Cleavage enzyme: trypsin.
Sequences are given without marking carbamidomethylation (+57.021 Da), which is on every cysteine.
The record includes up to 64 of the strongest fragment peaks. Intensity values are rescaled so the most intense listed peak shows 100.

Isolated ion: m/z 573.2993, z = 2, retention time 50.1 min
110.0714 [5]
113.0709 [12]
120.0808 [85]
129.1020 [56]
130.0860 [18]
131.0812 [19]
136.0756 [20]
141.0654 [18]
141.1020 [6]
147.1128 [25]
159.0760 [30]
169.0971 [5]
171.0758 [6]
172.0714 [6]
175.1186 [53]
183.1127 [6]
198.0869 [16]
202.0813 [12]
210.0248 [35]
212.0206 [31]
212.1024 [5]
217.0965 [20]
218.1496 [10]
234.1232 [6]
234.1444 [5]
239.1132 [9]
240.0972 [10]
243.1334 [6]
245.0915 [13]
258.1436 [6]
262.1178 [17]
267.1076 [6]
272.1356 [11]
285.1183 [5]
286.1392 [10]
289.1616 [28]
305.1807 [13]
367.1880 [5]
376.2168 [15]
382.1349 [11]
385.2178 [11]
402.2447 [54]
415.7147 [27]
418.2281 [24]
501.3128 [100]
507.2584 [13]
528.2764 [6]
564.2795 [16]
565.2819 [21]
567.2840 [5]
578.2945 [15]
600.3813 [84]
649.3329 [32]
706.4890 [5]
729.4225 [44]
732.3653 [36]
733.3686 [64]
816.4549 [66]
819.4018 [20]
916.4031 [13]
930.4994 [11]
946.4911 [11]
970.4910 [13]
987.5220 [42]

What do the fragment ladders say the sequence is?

The uncharged mass of the precursor at m/z 573.2993 (2+) is 1144.584 Da.

y-ion ladder, read starting at the C-terminus, from H2O plus a proton (19.018):
y1 175.1186: +156.1008 = R
y2 289.1616: +114.0430 = N
y3 402.2447: +113.0831 = L/I
y4 501.3128: +99.0681 = V
y5 600.3813: +99.0685 = V
y6 729.4225: +129.0412 = E
y7 816.4549: +87.0324 = S
y8 930.4994: +114.0445 = N
y9 987.5220: +57.0226 = G
Remaining mass between the last y ion and MH+: 158.07 = a mass that would fit A + S, or G + T

Together the steps give <158.07>GNSEVVLNR, with each open stretch written as its mass. L is written for L/I.

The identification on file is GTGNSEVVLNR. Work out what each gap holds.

GT accounts for the 158.07 gap (calc. 158.069).
The whole peptide comes to 1144.584 Da, against 1144.584 measured.

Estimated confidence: almost certain
Ions assigned:
y1 175.1186
y2 289.1616
y3 402.2447
y4 501.3128
y5 600.3813
y6 729.4225
y7 816.4549
y8 930.4994
y9 987.5220
b2 159.0760
y2-NH3 272.1356
y3-NH3 385.2178
y9-NH3 970.4910
b2-H2O 141.0654
b3-H2O 198.0869
a2 131.0812
int(GN) 172.0714
int(NS) 202.0813